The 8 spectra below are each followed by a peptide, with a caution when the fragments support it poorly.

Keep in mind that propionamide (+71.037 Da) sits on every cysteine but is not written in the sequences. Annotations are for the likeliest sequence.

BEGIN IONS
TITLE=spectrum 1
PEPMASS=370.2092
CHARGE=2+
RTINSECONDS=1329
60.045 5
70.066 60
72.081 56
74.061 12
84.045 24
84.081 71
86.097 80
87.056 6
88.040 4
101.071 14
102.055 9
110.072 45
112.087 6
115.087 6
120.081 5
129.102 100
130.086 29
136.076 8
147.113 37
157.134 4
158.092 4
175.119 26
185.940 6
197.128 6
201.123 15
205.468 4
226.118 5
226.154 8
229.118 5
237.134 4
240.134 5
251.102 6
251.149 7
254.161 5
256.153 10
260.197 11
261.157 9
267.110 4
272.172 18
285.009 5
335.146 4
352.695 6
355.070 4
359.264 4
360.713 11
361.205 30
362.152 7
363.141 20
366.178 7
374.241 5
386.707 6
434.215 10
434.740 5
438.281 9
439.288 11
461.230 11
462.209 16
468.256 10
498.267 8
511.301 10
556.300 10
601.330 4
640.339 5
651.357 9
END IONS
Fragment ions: nothing assigned
First choice: unassigned

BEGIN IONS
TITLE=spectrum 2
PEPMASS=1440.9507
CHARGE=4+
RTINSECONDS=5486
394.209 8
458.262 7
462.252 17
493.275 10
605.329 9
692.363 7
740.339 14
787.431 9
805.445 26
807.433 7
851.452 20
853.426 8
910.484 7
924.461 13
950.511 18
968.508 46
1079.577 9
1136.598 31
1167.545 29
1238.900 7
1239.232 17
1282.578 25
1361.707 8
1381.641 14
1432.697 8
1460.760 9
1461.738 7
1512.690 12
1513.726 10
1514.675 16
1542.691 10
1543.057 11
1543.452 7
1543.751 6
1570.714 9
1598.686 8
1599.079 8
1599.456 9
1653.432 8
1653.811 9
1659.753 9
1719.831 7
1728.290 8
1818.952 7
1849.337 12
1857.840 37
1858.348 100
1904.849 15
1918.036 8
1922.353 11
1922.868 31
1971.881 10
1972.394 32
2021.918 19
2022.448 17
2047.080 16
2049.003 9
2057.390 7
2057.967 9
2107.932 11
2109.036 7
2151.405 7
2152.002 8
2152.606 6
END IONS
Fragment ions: nothing assigned
First choice: unassigned

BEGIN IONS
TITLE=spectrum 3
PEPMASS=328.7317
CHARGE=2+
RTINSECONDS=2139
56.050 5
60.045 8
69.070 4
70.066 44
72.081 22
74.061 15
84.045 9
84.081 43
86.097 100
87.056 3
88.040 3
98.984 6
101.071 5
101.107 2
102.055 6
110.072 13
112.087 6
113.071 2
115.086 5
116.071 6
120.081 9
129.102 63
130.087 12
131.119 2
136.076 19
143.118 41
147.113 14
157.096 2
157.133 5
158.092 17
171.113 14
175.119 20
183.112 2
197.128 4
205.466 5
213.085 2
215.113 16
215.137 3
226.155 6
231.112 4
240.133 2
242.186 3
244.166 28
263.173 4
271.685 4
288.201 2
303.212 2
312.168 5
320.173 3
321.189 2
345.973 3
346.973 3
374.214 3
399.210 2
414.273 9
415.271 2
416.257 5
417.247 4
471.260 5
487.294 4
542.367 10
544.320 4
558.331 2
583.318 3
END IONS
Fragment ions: nothing assigned
First choice: unknown

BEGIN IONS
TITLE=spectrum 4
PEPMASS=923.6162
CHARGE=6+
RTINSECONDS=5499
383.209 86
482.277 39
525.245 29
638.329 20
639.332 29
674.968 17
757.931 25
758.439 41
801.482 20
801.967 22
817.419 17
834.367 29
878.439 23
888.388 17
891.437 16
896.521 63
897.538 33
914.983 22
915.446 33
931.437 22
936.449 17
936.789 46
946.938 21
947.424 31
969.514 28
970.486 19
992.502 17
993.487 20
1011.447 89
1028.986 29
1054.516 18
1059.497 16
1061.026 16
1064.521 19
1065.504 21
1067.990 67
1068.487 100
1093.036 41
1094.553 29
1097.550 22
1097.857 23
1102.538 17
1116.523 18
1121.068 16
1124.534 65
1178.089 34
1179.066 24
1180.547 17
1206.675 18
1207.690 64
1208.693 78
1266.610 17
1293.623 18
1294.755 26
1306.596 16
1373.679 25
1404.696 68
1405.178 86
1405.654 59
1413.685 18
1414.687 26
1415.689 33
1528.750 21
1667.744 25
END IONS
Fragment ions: nothing assigned
First choice: no reliable match

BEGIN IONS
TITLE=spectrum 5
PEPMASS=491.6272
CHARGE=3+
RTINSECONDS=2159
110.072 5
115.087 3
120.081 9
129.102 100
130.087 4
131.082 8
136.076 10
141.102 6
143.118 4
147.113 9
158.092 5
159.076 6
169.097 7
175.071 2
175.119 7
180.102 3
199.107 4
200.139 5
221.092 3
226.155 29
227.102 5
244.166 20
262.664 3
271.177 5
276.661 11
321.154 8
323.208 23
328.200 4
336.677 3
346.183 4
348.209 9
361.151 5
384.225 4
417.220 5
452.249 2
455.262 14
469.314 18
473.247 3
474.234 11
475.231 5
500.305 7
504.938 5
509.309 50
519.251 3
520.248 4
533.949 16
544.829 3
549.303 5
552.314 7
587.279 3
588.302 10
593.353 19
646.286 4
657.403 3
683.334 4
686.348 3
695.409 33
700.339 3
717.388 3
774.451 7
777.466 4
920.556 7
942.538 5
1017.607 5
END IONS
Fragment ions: nothing assigned
First choice: unassigned

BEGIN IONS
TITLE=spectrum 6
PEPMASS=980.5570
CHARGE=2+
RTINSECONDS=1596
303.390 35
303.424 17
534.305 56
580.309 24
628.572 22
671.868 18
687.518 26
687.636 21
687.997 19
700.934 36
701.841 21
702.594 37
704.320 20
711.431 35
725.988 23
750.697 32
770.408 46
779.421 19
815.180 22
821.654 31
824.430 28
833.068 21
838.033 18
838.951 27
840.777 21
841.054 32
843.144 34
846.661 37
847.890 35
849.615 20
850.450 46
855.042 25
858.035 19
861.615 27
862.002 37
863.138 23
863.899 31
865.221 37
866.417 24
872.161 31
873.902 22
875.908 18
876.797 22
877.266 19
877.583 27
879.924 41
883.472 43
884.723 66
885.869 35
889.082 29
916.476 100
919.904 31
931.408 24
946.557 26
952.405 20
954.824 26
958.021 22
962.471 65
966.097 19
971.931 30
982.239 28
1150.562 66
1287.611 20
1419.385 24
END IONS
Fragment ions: nothing assigned
First choice: no reliable match

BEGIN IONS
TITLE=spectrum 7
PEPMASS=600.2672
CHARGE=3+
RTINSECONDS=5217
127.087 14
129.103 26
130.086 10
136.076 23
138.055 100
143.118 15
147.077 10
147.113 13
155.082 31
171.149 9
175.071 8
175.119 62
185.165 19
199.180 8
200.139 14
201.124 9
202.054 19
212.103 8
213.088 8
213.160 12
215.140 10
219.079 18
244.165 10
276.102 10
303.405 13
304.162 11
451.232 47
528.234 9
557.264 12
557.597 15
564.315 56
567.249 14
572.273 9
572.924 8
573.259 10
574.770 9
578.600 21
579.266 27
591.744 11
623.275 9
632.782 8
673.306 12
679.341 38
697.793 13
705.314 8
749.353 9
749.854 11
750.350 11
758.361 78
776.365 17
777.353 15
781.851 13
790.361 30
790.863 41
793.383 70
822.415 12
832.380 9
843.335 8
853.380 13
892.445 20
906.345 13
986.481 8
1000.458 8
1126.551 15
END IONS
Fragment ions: nothing assigned
First choice: none found

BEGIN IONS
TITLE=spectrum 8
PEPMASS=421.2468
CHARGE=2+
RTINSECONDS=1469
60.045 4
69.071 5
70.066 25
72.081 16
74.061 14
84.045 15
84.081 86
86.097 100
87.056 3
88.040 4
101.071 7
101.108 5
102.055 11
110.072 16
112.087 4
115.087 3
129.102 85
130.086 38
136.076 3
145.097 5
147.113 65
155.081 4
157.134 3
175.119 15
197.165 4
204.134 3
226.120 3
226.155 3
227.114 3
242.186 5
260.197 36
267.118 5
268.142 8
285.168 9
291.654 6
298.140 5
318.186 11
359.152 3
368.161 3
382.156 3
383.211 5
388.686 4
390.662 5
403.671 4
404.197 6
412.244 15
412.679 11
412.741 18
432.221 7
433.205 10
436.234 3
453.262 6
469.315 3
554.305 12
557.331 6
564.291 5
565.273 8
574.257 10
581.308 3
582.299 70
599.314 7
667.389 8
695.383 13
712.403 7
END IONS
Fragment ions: 86.097 (immonium L/I), 84.081 (immonium K-NH3), 129.102 (y1-H2O), 582.299 (b5), 147.113 (y1), 130.086 (y1-NH3), 260.197 (y2), 70.066 (immonium P), 412.741 (prec-NH3++), 84.045 (immonium E-H2O), 412.244 (prec-H2O++), 695.383 (b6), 554.305 (a5), 102.055 (immonium E), 285.168 (b2), 565.273 (b5-NH3), 268.142 (b2-NH3), 667.389 (a6), 101.071 (a1), 291.654 (b5++), 453.262 (b4), 557.331 (y5), 242.186 (y2-H2O), 101.108 (immonium K), 564.291 (b5-H2O), 298.140 (internal PAE), 112.087 (immonium R-NH3), 436.234 (b4-NH3)
First choice: QRPAEIK, 65%

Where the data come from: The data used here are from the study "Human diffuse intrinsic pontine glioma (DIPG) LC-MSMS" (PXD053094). Taxon: Homo sapiens. Experimental condition: material: anti-Flag immunoprecipitate from whole-cell lysate; extract: Flag affinity pull-down, SDS-PAGE gel bands. The proteins had been digested by trypsin. Fragmentation was carried out by HCD, with Q Exactive HF as the instrument.